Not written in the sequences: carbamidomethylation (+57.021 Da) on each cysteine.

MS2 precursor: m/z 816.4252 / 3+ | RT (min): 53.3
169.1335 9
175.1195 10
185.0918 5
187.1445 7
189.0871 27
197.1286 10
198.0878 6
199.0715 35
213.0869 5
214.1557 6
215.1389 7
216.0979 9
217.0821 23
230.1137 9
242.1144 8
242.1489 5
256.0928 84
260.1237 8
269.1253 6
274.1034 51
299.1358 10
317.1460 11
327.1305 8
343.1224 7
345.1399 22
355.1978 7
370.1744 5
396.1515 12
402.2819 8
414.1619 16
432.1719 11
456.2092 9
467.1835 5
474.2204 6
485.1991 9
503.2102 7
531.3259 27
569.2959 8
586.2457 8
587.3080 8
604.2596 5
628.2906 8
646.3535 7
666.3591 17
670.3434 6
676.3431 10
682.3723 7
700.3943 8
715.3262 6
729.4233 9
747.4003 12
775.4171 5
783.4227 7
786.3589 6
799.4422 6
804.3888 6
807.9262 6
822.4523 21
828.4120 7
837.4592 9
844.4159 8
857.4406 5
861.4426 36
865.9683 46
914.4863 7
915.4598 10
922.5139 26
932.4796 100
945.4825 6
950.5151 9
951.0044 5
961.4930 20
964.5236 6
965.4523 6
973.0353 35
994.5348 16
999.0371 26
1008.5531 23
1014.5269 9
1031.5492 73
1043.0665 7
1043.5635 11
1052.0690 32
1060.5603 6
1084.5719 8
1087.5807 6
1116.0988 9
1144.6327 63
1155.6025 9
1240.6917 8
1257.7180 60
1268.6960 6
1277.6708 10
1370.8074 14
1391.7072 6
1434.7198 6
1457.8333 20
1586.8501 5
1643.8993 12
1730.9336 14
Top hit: DTGASATLSGESILLVANTDERVK
Reliability: confident, 99%
Modified residues: none; Mass error: -0.5 ppm; Cleavages seen: 19 of 23; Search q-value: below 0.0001
Peak identities:
187.14,int(TL-CO)
189.09,a2
197.13,int(TL-H2O)
198.09,int(NT-H2O)
199.07,b2-H2O
215.14,int(TL)
216.10,int(NT)
217.08,b2
230.11,int(TGA)
242.11,int(SAT-H2O)
256.09,b3-H2O
260.12,int(SAT)
274.10,b3
317.15,a4
327.13,b4-H2O
345.14,b4
402.28,y3
414.16,b5-H2O
432.17,b5
485.20,b6-H2O
503.21,b6
531.33,y4
586.25,b7-H2O
604.26,b7
646.35,y5
729.42,y13++
747.40,y6
786.36,b9-H2O
822.45,y15++
844.42,y7-NH3
861.44,y7
865.97,y16++
915.46,y8-NH3
922.51,y17++
932.48,y8
964.52,y18-NH3++
973.04,y18++
1008.55,y19++
1014.53,y9-NH3
1031.55,y9
1043.07,y20-H2O++
1043.56,y20-NH3++
1052.07,y20++
1087.58,y21++
1116.10,y22++
1144.63,y10
1240.69,y11-NH3
1257.72,y11
1370.81,y12
1457.83,y13
1643.90,y15
1730.93,y16

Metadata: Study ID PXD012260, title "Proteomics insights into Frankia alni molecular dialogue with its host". The material is from Frankia alni ACN14a. Sample conditions: strain: ACN14a. Protease used: trypsin. Acquired on Q Exactive.